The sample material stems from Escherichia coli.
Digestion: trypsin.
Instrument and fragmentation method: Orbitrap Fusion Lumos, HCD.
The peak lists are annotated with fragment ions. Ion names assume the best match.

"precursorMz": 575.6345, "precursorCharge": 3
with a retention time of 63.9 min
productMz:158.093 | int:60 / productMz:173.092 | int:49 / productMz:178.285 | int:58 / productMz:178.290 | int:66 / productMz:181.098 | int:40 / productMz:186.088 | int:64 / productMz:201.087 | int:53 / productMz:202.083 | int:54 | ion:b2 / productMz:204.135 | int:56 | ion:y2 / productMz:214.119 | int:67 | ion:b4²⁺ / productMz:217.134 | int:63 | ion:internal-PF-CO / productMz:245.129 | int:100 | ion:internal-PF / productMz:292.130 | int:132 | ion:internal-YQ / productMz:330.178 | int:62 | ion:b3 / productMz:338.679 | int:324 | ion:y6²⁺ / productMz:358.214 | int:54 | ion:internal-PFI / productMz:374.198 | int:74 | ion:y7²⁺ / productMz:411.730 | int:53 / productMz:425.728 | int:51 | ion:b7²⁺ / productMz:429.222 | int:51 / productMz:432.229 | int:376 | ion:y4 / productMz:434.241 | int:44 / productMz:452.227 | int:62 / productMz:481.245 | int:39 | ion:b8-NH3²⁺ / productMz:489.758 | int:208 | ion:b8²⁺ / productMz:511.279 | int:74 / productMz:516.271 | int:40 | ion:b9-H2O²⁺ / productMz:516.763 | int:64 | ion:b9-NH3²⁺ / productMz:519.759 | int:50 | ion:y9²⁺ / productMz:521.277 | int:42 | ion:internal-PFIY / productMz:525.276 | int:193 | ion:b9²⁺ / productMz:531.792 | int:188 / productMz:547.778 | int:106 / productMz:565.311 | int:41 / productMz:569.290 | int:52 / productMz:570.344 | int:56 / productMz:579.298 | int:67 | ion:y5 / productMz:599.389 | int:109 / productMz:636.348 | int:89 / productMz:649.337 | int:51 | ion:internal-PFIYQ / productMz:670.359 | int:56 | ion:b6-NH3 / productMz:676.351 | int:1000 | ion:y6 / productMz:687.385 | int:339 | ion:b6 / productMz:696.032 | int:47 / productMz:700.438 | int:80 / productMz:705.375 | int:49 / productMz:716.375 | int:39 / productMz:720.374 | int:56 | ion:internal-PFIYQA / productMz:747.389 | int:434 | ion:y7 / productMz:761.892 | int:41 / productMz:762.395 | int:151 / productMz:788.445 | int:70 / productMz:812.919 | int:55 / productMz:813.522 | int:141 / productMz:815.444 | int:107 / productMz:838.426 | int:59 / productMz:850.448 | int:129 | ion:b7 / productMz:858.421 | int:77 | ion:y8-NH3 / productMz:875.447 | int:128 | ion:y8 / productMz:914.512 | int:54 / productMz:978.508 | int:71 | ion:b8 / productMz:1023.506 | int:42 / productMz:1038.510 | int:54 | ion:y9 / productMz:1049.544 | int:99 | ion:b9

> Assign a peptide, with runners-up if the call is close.
SNKPFIYQAPFPMGK
Match confidence: very high, 99%

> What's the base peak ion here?
At m/z 676.351: y6, corresponding to the last 6 residues (PFPMGK), charge 1+.